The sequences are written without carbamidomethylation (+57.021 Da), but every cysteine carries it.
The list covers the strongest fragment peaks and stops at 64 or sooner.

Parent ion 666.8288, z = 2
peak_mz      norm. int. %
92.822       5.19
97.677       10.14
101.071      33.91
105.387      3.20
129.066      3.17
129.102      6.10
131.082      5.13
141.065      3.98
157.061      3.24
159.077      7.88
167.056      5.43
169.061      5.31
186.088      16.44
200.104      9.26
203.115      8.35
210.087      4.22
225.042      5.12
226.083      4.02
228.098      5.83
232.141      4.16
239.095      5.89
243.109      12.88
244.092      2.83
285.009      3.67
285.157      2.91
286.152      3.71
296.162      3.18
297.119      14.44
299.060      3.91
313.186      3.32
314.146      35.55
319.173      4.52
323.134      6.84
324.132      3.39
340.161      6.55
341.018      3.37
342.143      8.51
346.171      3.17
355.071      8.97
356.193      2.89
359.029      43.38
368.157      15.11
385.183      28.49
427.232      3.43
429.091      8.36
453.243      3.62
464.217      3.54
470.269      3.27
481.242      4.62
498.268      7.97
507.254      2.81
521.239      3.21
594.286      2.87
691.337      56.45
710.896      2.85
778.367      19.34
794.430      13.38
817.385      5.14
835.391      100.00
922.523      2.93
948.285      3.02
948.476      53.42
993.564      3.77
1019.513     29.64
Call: ANQALGSPSSTSGR (confidence 0.99)
Modifications: none; Theoretical neutral mass: 1331.6430 Da; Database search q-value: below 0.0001; From protein: Uncharacterized protein (LtaPh_2413500, A0A640KIU1); Position in protein: 56-69; Species: Leishmania tarentolae; Order taken from the database: A1-N2, S10-T11, G13-R14
Fragment annotation:
ion	m/z
y2	232.141
y3	319.173
y5	507.254
y6	594.286
y7	691.337
y7++	346.171
y8	778.367
y9	835.391
y10	948.476
y11	1019.513
b2	186.088
b3	314.146
b4	385.183
b5	498.268
y9-H2O	817.385
b2-NH3	169.061
b3-NH3	297.119
b4-NH3	368.157
b5-NH3	481.242
a3	286.152
internal QA	200.104
internal NQ	243.109
internal QAL	313.186
internal NQAL	427.232
imm Q	101.071

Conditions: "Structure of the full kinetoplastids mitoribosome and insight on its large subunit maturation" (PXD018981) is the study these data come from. The study covers Leishmania tarentolae and Trypanosoma cruzi cruzi. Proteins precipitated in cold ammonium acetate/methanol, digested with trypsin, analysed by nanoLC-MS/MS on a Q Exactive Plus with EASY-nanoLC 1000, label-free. Digest: trypsin. Spectra were acquired by HCD fragmentation.